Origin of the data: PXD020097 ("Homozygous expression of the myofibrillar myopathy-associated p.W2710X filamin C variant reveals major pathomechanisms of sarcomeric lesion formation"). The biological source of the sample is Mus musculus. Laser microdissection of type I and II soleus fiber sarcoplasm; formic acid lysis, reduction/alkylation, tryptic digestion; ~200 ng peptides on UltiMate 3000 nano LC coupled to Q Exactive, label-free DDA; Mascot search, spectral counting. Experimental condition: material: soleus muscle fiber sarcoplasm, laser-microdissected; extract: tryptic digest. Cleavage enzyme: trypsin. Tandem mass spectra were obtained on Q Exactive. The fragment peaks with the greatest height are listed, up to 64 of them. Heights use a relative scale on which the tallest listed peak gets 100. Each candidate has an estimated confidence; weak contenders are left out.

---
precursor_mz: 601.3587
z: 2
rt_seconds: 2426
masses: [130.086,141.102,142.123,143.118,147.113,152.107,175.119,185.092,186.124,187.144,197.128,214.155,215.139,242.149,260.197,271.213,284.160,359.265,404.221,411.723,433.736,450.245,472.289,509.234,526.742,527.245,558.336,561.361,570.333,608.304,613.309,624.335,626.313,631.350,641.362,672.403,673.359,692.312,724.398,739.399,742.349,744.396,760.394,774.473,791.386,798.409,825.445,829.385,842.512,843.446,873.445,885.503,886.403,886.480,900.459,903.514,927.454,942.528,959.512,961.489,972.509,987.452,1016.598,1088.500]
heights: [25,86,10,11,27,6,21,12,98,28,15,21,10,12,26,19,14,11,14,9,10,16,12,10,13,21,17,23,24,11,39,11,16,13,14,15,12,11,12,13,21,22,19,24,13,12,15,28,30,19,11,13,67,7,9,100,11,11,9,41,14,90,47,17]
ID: (+57.02)-KIENVTTVLK - 65%; else K(+57.02)IENVTTVLK - 25%
Too few site-determining ions to place the modification firmly.
Protein's organism: Mus musculus
Observed mass: 1200.703 Da
Fragment assignments, assuming the first: 147.113 -> y1, 260.197 -> y2, 359.265 -> y3, 561.361 -> y5, 774.473 -> y7, 903.514 -> y8, 1016.598 -> y9, 186.124 -> b1, 641.362 -> b5, 942.528 -> b8, 130.086 -> y1-NH3, 885.503 -> y8-H2O, 886.480 -> y8-NH3, 624.335 -> b5-NH3, 724.398 -> b6-H2O, 825.445 -> b7-H2O, 271.213 -> a2